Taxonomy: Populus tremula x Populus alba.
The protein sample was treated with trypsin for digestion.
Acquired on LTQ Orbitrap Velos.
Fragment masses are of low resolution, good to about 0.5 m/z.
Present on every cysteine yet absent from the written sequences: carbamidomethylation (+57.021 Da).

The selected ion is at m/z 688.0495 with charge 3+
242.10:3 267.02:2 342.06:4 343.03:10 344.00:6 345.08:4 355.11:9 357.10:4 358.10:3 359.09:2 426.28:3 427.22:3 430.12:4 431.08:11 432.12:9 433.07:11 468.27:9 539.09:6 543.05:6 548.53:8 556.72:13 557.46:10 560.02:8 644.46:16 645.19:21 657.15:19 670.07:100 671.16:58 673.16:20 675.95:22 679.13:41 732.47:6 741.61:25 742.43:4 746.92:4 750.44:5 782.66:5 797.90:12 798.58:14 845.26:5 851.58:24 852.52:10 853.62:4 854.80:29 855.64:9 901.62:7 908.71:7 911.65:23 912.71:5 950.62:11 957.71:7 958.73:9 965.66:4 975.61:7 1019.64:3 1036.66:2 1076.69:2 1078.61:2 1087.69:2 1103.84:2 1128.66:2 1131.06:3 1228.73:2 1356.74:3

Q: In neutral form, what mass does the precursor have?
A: By the relation M = (m/z − 1.00728) × 3, M is 2061.127 Da.

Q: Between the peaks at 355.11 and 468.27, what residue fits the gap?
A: Measured gap 113.16 versus residue mass 113.08: a match to leucine or isoleucine (L/I).

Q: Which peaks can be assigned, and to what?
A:
750.44	y6
426.28	y7++ +T
950.62	y8 +V
1087.69	y9 +H
644.46	y11++ +SL
430.12	y11+++
673.16	y12++ +G
741.61	y13++ +H
797.90	y14++ +L
854.80	y15++ +L
242.10	b2 +[Acetyl]-AQ
355.11	b3 +I
468.27	b4 +L
975.61	b9
556.72	b10++ +H
657.15	b12++ +VT
958.73	b17++
957.71	b9-H2O
851.58	y7 or b15++

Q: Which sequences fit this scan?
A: [Acetyl]-AQILLHGSLHVTIFEVDK
Reliability: 0.99
Could also be: nothing close

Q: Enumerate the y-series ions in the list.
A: y6, y7, y8, y9, y11, y12, y13, y14 and y15.